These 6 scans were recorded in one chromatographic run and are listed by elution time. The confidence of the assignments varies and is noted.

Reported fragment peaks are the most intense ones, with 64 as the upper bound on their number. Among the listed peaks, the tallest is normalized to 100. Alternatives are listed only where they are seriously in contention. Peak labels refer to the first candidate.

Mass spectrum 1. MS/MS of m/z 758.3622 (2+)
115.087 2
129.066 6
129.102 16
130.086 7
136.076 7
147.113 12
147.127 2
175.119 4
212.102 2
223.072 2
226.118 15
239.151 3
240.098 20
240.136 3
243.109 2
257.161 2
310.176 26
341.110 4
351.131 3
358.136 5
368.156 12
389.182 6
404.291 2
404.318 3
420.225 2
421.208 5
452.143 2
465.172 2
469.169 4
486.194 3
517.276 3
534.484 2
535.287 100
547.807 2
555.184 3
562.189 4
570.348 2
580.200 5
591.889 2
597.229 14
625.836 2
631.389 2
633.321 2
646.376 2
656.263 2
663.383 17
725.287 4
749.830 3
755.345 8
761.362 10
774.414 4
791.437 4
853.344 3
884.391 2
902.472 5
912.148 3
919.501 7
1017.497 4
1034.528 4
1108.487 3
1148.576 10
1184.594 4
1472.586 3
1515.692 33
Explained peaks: {"129.102": "y1-18", "130.086": "y1-17", "136.076": "immonium Y", "147.113": "y1", "212.102": "a2", "223.072": "b2-17", "226.118": "internal PQ", "240.098": "b2", "243.109": "internal QN", "257.161": "internal QK", "310.176": "y2", "351.131": "b3-17", "358.136": "internal QND", "368.156": "b3", "389.182": "internal PQY", "420.225": "y3-18", "421.208": "y3-17", "465.172": "b4-17", "486.194": "internal QQND", "517.276": "y4-18", "535.287": "y4", "580.200": "b5-17", "597.229": "b5", "663.383": "y5", "725.287": "b6", "774.414": "y6-17", "791.437": "y6", "853.344": "b7", "902.472": "y7-17", "919.501": "y7", "1017.497": "y8-17", "1034.528": "y8", "1148.576": "y9"}
Sequence: (-17.03)-QQQNDQQKPQYK
Confidence in the match: 0.99
Monoisotopic mass: 1514.7114 Da
Bonds covered: 9 of 11
Stretches of unproven order: Q1-Q2, P9-Q10

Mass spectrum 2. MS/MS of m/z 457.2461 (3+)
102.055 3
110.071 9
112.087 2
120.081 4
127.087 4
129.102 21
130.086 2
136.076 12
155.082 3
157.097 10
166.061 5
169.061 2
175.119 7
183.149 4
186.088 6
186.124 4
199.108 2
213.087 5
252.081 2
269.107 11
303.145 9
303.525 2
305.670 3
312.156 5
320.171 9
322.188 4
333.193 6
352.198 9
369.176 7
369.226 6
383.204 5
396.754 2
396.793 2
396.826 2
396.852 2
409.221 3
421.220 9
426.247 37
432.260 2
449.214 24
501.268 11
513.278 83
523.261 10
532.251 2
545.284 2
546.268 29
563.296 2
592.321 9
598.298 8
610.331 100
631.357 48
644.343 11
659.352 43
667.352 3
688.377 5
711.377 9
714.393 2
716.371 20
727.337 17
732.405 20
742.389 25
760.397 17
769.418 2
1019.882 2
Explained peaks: {"102.055": "immonium E", "112.087": "immonium R-17", "127.087": "internal GP-28", "136.076": "immonium Y", "155.082": "internal GP", "175.119": "y1", "199.108": "internal TP", "303.145": "b2-17", "305.670": "y6^2", "320.171": "b2", "352.198": "y3-17", "369.226": "y3", "383.204": "internal REP", "409.221": "y4-17", "421.220": "a3", "426.247": "y4", "449.214": "b3", "513.278": "y5", "546.268": "b4", "592.321": "y6-18", "610.331": "y6", "631.357": "a5", "659.352": "b5", "711.377": "y7", "732.405": "a6", "742.389": "b6-18", "760.397": "b6"}
Sequence: YREPITPSGPPR
Confidence in the match: 0.99
Monoisotopic mass: 1368.7150 Da
Bonds covered: 9 of 11
Stretches of unproven order: Y1-R2

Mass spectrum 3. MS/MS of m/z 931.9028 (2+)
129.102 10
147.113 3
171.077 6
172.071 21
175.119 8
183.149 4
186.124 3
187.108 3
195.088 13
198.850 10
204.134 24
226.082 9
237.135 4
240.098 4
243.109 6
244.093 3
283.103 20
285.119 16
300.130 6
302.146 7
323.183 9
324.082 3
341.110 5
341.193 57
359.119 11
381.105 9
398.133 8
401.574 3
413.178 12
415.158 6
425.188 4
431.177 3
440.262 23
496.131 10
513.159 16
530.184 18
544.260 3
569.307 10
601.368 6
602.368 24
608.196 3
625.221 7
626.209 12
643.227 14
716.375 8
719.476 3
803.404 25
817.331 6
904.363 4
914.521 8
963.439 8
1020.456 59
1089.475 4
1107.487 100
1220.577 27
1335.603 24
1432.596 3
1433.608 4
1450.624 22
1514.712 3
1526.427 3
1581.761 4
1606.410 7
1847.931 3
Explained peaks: {"129.102": "y1-18", "147.113": "y1", "171.077": "b2", "172.071": "internal GN", "186.124": "y2-18", "187.108": "y2-17", "195.088": "internal HG", "204.134": "y2", "237.135": "internal VH", "243.109": "internal NQ", "244.093": "internal QD", "285.119": "b3", "300.130": "internal GNQ", "323.183": "y3-18", "341.193": "y3", "359.119": "internal QDD", "413.178": "b4", "415.158": "internal GNQD", "431.177": "internal DDLS", "440.262": "y4", "569.307": "y5", "625.221": "b6-18", "626.209": "b6-17", "643.227": "b6", "716.375": "y6", "803.404": "y7", "963.439": "y8", "1020.456": "y9", "1089.475": "y10-18", "1107.487": "y10", "1220.577": "y11", "1335.603": "y12", "1433.608": "y13-17", "1450.624": "y13"}
Sequence: (+42.01)-AGNQDDLSGC(+57.02)SFEVHGK
Confidence in the match: 0.99
Monoisotopic mass: 1861.7901 Da
Bonds covered: 15 of 16
Stretches of unproven order: A1-G2

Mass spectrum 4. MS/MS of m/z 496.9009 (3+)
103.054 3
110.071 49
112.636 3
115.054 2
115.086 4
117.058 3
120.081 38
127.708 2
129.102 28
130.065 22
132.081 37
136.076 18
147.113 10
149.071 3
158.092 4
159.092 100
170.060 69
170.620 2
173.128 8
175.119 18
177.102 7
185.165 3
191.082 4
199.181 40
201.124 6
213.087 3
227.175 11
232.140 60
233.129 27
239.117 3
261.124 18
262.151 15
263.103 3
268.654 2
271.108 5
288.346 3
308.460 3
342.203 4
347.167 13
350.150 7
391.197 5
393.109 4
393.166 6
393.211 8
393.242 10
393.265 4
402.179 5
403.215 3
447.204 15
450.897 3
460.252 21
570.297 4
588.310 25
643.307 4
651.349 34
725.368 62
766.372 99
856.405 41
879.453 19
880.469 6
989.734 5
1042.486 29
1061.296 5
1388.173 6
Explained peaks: {"110.071": "immonium H", "136.076": "immonium Y", "158.092": "y1-17", "159.092": "immonium W", "175.119": "y1", "232.140": "y2", "233.129": "internal PY-28", "261.124": "internal PY", "347.167": "y3", "350.150": "internal YW", "447.204": "b3", "460.252": "y4", "570.297": "y5-18", "588.310": "y5", "725.368": "y6", "856.405": "y7", "1042.486": "y8"}
Sequence: WPYWMHQLDGR
Confidence in the match: 0.99
Monoisotopic mass: 1487.6768 Da
Bonds covered: 8 of 10
Stretches of unproven order: W1-Y3

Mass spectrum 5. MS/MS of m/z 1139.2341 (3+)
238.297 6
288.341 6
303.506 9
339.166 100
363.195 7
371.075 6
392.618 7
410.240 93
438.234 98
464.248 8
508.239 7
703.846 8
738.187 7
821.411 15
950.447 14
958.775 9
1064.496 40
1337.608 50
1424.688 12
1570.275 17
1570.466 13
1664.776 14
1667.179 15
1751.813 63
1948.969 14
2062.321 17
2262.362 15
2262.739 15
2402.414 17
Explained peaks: {"339.166": "b3-17", "363.195": "y3", "438.234": "b4-17", "464.248": "y4", "821.411": "y7", "950.447": "y8", "1064.496": "y9", "1337.608": "y11", "1424.688": "y25^2", "1664.776": "y14", "1751.813": "y15"}
Sequence: QINVIPEGIQQETTLSDIVC(+57.02)LNEQQTTSTR
Confidence in the match: 0.90
Monoisotopic mass: 3414.6937 Da
Bonds covered: 9 of 29
Stretches of unproven order: Q1-I5, P6-L15, D17-V19, C20-L21, Q24-T26, S28-R30

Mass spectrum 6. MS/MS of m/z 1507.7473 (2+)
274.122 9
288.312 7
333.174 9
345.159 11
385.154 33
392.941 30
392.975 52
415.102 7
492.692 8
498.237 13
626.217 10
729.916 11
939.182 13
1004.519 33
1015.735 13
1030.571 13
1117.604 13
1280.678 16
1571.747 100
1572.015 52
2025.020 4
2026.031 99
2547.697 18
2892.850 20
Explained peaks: {"333.174": "y3", "345.159": "internal C(+57.02)LA", "385.154": "b3-18", "498.237": "b4-18", "1004.519": "y9", "1117.604": "y10", "1280.678": "y11", "2026.031": "y18"}
Sequence: EIC(+57.02)LASDSLPFTDTLAYLNLTTLEGEK
Confidence in the match: 0.60

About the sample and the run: Species: Schistosoma mansoni. The sample: material: esophageal fragment; time: adult, 45 days after mouse infection. Proteins were digested with trypsin.